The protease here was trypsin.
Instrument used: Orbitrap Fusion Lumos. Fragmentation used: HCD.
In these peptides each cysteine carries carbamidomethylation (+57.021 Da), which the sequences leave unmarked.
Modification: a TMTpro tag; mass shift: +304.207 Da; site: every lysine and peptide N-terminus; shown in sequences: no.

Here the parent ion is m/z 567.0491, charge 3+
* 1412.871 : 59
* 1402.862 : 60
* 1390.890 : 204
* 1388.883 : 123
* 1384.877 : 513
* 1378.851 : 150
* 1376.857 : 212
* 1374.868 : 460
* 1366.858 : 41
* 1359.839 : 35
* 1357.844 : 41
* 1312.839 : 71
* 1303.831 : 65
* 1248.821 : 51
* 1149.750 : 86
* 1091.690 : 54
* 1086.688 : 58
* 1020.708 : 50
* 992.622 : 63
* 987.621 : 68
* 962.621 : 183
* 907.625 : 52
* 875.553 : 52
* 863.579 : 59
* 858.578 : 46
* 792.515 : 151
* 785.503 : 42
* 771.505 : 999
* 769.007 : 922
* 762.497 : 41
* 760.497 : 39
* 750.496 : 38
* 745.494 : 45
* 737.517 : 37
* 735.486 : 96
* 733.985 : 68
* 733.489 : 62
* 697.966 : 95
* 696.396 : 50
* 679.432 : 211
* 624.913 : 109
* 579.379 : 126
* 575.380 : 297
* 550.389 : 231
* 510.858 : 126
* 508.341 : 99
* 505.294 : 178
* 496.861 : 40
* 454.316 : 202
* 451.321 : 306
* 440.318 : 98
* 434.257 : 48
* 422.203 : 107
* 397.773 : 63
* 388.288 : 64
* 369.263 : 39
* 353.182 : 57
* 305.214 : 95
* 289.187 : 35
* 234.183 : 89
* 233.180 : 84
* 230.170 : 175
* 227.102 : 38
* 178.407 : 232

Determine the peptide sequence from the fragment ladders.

The precursor ion (m/z 567.0491, charge 3+) has a neutral mass of 1698.125 Da.

Here is the y series, read from the C-terminus and starting from water plus a proton (19.018):
y1 451.321: +432.303 = K(+304.21)
y2 550.389: +99.068 = V
y3 679.432: +129.043 = E
y4 792.515: +113.083 = L/I
y6 962.621: +170.106 = possibly A + V, or G + L/I
Last y ion to whole peptide (MH+): 736.51 = K(+304.21) with the terminal +304.21

The b-ion series, read from the N-terminus, with a start of 1.007 (one proton):
b1 737.517: +736.510 = K(+304.21) with the terminal +304.21
b3 907.625: +170.108 = possibly A + V, or G + L/I
b4 1020.708: +113.083 = L/I
b5 1149.750: +129.042 = E
b6 1248.821: +99.071 = V
From the last b ion up to MH+ less water: 432.30 = K(+304.21)

These steps get as far as K[170.108 Da]LEVK, leaving the gaps open. L = Leu or Ile.

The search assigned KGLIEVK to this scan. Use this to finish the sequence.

Gap 170.108 -> GL (170.106)
Calculated mass 1698.123 Da; observed 1698.125 Da.

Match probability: 99%
Ions assigned: 305.214 = intact tag, 369.263 = b1²⁺, 397.773 = b2²⁺, 451.321 = y1, 454.316 = b3²⁺, 510.858 = b4²⁺, 550.389 = y2, 575.380 = b5²⁺, 624.913 = b6²⁺, 679.432 = y3, 737.517 = b1, 792.515 = y4, 907.625 = b3, 962.621 = y6, 1020.708 = b4, 1149.750 = b5, 1248.821 = b6